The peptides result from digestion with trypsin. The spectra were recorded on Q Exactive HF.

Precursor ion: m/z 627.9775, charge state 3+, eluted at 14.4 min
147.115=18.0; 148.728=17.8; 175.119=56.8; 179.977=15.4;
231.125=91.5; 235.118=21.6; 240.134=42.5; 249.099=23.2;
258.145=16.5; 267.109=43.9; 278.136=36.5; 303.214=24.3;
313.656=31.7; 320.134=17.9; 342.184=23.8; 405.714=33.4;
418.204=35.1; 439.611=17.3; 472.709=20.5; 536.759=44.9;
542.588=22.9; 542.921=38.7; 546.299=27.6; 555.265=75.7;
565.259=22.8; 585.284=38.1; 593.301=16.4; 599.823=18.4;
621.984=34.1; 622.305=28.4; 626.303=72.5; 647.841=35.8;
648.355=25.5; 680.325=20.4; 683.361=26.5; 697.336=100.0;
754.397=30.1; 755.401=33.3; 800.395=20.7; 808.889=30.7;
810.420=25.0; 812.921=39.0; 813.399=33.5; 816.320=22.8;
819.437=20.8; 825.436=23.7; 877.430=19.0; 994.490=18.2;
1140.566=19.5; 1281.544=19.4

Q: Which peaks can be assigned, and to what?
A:
m/z 175.119: y1 +R
m/z 418.204: y3 +QD
m/z 555.265: y4 +H
m/z 278.136: y4^2
m/z 626.303: y5 +A
m/z 313.656: y5^2
m/z 697.336: y6 +A
m/z 810.420: y7 +L
m/z 405.714: y7^2
m/z 680.325: y12^2
m/z 877.430: y15^2 +KHE
m/z 585.284: y15^3
m/z 536.759: b9^2
m/z 593.301: b10^2 +L
m/z 621.984: parent-18^3
m/z 622.305: parent-17^3

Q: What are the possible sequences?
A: KKHEAFESDLAAHQDR
Estimated confidence: 0.99